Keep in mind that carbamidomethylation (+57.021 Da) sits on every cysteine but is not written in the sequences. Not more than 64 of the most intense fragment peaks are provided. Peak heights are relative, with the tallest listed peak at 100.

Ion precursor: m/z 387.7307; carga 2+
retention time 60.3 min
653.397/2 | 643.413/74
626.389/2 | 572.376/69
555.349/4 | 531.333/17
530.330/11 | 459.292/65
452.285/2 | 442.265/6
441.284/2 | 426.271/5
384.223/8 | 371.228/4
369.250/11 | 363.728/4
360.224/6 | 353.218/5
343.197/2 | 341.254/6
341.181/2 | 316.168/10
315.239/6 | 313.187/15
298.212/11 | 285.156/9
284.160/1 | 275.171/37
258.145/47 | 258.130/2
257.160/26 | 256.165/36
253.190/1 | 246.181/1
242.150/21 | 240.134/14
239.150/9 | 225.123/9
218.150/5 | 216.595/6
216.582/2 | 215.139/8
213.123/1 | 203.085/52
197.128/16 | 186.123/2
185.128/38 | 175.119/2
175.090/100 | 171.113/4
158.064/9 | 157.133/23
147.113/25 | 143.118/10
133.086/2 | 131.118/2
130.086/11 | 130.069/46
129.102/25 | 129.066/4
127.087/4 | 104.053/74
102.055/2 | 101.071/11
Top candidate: MAIALQK
Probability: 95%
Molecular formula: C34H63N9O9S; Calculated mass: 773.4469 Da; Mass error: -0.1 ppm; Explained intensity: 77%; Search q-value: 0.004; Protein: Elongation factor G (fusA, B9L7K0); Protein positions: 424-430; Precursor neutral mass: 773.447 Da; Order not fixed by the main ion series: A4-L5
Marked peaks:
a2 175.090
y6 643.413
M immonium 104.053
y5 572.376
y4 459.292
b2 203.085
y2-NH3 258.145
int(AI) 185.128
y2 275.171
int(AIA) 256.165
y2-H2O 257.160
y1-H2O 129.102
y1 147.113
int(AI-CO) 157.133
int(LQ) 242.150
int(ALQ) 313.187
y1-NH3 130.086
Q immonium 101.071
int(AIAL) 369.250
int(IAL) 298.212
b3 316.168
y4-NH3 442.265
int(IALQ) 426.271
y3-NH3 371.228
y5-NH3 555.349
y6-NH3 626.389
y4-H2O 441.284

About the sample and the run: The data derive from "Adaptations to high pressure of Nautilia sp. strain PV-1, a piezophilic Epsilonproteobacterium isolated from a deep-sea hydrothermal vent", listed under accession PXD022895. Organism: Nautilia sp. PV-1. Recorded for this sample: strain: PV-1; material: cells; genome: NZ_CP026530. The digest was prepared with trypsin. MS instrument: Q Exactive HF.